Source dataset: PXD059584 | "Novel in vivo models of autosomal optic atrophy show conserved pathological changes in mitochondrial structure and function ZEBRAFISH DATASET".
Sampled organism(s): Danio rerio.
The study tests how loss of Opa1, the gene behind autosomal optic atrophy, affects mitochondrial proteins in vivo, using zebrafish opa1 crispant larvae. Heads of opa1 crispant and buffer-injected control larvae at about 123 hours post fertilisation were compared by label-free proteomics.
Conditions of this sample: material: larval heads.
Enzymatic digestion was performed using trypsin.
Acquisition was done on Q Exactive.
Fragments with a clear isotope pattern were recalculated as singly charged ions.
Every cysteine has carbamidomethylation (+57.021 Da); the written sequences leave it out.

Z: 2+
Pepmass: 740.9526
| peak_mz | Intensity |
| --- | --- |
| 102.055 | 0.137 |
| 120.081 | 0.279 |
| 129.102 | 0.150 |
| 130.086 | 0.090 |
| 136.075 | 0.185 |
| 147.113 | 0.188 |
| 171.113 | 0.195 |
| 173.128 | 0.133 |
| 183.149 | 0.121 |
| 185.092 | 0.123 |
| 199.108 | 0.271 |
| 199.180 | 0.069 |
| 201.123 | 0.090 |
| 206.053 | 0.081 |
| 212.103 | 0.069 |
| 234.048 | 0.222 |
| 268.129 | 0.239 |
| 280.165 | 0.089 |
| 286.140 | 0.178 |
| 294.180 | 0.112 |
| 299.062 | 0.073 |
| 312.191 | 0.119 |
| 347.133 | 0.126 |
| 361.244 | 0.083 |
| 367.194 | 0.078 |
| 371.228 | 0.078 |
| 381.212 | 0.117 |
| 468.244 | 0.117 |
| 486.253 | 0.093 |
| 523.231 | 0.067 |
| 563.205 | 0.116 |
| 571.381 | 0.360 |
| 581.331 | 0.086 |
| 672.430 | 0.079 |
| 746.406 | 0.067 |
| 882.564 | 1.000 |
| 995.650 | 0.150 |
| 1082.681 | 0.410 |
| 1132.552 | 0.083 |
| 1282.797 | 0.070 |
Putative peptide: TPSISLPLTPLTLK - very high, 99%
Precursor error: -0.4 ppm
Intensity explained: 70%
Taxon: Danio rerio
Residues whose order the peaks leave open: T1-P2, P7-L8, P10-L11, T12-L13
Labelled peaks:
| m/z | ion |
|---|---|
| 129.102 | y(1)-18 |
| 130.086 | y(1)-17 |
| 147.113 | y(1) |
| 171.113 | a(2) |
| 173.128 | internal-SI-28 |
| 185.092 | internal-PS |
| 199.108 | b(2) |
| 201.123 | internal-SI |
| 268.129 | b(3)-18 |
| 286.140 | b(3) |
| 294.180 | internal-PLT-18 |
| 312.191 | internal-PLT |
| 361.244 | y(3) |
| 381.212 | b(4)-18 |
| 468.244 | b(5)-18 |
| 486.253 | b(5) |
| 571.381 | y(5) |
| 581.331 | b(6)-18 |
| 672.430 | y(6) |
| 882.564 | y(8) |
| 995.650 | y(9) |
| 1082.681 | y(10) |
| 1282.797 | y(12) |